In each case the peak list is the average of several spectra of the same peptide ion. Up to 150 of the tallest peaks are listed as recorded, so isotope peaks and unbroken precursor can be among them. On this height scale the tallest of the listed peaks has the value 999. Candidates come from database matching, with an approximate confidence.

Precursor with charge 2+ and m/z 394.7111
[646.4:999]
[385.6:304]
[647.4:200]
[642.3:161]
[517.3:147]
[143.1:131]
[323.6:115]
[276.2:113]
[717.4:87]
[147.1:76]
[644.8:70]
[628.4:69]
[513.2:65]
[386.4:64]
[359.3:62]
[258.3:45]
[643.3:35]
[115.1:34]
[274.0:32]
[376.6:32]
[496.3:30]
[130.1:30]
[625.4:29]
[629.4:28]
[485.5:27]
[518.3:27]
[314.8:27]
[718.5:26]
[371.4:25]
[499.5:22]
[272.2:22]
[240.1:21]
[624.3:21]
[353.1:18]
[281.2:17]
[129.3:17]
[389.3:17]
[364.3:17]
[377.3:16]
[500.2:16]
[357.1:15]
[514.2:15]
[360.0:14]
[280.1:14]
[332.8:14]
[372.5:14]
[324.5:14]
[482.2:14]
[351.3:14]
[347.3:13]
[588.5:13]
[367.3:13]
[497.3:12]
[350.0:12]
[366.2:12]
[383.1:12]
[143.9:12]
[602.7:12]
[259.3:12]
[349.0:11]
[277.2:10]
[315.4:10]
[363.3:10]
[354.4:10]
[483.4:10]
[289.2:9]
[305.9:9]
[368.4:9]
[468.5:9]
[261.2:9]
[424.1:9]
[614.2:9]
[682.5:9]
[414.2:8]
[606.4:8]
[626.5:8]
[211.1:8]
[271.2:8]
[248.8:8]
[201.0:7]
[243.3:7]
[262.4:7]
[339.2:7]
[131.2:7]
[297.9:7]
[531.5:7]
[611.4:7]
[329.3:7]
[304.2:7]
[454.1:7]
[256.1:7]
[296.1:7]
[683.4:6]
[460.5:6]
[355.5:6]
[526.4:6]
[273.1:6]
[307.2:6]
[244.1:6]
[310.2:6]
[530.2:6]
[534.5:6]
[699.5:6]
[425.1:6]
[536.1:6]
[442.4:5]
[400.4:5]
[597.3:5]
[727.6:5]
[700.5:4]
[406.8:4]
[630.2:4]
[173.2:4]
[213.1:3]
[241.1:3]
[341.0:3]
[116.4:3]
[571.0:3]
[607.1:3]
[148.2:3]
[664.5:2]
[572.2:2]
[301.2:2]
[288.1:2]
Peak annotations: 147.1 (y1 +K); 276.2 (y2 +E); 517.3 (y4 +QL); 646.4 (y5 +E); 323.6 (y5^2+); 717.4 (y6 +A); 359.3 (y6^2+); 143.1 (b2 +AA); 272.2 (b3 +E); 513.2 (b5 +QL); 642.3 (b6 +E); 130.1 (y1-NH3); 628.4 (y5-H2O); 496.3 (b5-NH3); 624.3 (b6-H2O); 625.4 (b6-NH3); 115.1 (a2); 385.6 (prec-H2O^2+); 497.3 (b5-NH3 M+1); 514.2 (b5 M+1); 518.3 (y4 M+1); 626.5 (b6-NH3 M+1); 643.3 (b6 M+1); 647.4 (y5 M+1); 718.5 (y6 M+1)
Proposed peptides: {"AAEQLEK": "near certain"}
Chemical formula: C33H57N9O13 | Calculated mass: 787.4076 Da | Explained intensity: 71% | Organism: Escherichia coli

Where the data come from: Material from Escherichia coli was analysed. Ions fragmented via CID. MS2 resolution: low (0.5 m/z tolerance).